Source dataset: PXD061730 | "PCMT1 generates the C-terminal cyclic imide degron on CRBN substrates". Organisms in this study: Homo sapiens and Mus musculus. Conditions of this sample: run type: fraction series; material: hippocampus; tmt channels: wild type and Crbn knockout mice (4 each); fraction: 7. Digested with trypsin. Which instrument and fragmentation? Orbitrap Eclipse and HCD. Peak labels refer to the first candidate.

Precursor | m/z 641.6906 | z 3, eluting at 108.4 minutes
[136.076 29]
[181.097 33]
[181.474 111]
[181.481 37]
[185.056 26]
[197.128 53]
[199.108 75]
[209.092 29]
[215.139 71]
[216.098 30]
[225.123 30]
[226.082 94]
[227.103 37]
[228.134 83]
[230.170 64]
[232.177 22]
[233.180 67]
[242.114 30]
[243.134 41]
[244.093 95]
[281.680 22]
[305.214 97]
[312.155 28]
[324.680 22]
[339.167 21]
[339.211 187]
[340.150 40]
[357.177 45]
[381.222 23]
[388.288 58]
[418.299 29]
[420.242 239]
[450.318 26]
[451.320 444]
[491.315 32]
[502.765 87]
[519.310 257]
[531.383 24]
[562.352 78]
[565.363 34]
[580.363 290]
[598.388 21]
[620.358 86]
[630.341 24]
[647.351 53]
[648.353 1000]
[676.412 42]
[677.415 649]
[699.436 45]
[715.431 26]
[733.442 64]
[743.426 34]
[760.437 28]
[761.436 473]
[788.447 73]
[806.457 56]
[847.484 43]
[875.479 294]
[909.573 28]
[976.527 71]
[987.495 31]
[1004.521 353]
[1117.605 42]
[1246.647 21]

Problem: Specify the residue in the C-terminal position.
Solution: K, lysine.

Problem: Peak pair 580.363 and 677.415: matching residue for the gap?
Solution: It works out to 97.052, which fits proline (P) (residue mass 97.053).

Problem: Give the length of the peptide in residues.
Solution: It contains 11 residues.

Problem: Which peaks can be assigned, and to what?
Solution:
451.320 → y1+ +K[+304.2071]
580.363 → y2+ +E
677.415 → y3+ +P
339.211 → y3++
806.457 → y4+ +E
420.242 → b1+ +[+304.2071]-D
519.310 → b2+ +V
648.353 → b3+ +E
761.436 → b4+ +L
875.479 → b5+ +N
1004.521 → b6+ +E
1117.605 → b7+ +L
1246.647 → b8+ +E
562.352 → y2-H2O+
281.680 → y2-H2O++
788.447 → y4-H2O+
630.341 → b3-H2O+
743.426 → b4-H2O+
987.495 → b6-NH3+
491.315 → a2+
620.358 → a3+
733.442 → a4+
847.484 → a5+
976.527 → a6+
199.108 → EP-CO internal
209.092 → EP-H2O internal
215.139 → EL-CO internal
216.098 → NE-CO internal
225.123 → EL-H2O internal
226.082 → NE-H2O internal
227.103 → EP internal
228.134 → LN internal
243.134 → EL internal
244.093 → NE internal
339.167 → ELN-H2O internal
357.177 → ELN internal
305.214 → whole tag

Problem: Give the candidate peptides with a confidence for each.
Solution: [+304.2071]-DVELNELEPEK[+304.2071]
Est. probability: 99%

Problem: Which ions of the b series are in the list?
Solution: b1, b2, b3, b4, b5, b6, b7 and b8.

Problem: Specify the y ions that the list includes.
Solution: y1, y2, y3 and y4.